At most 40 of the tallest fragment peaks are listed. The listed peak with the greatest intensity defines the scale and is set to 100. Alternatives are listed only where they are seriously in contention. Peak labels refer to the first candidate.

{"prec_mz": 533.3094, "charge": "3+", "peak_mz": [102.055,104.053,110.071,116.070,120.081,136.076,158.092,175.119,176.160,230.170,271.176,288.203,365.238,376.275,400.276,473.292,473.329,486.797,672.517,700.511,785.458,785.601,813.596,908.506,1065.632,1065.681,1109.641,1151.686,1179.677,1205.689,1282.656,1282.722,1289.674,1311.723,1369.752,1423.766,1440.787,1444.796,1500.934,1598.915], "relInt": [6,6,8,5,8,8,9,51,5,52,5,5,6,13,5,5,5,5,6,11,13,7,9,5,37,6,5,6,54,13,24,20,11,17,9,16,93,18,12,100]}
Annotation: 104.053 imm. M, 136.076 imm. Y, 158.092 y1-NH3, 175.119 y1, 230.170 tag ion, 271.176 y2-NH3, 288.203 y2, 365.238 a1, 1065.632 b5, 1151.686 a6, 1179.677 b6, 1205.689 y8
Sequence: [TMT6plex]-YLK[TMT6plex]SDNMIR
Confidence in the match: very strong, 99%
Other candidates: none
Modifications: a TMT 6/10/11-plex tag on the N-terminus and a TMT 6/10/11-plex tag on K3 | Elemental formula: C65[13C]8H122N16[15N]2O19S | Matched intensity: 36% | Backbone bonds with an ion: 5 of 8 | From protein: Protein-glutamine gamma-glutamyltransferase E (TGM3, Q08188)

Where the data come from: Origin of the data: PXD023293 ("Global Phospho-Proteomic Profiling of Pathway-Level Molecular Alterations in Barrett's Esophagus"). Sample source (organism): Homo sapiens. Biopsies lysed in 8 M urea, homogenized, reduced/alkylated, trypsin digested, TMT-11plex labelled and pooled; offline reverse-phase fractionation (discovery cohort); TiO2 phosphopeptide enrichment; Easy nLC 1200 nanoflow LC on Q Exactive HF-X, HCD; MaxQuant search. The sample: material: esophageal biopsy; multiplexed: Barrett's esophagus, paired adjacent normal and non-Barrett's control biopsies. Enzyme used for proteolysis: trypsin. The instrument was Q Exactive HF-X. The software merged each recognised isotope cluster into one peak at charge 1.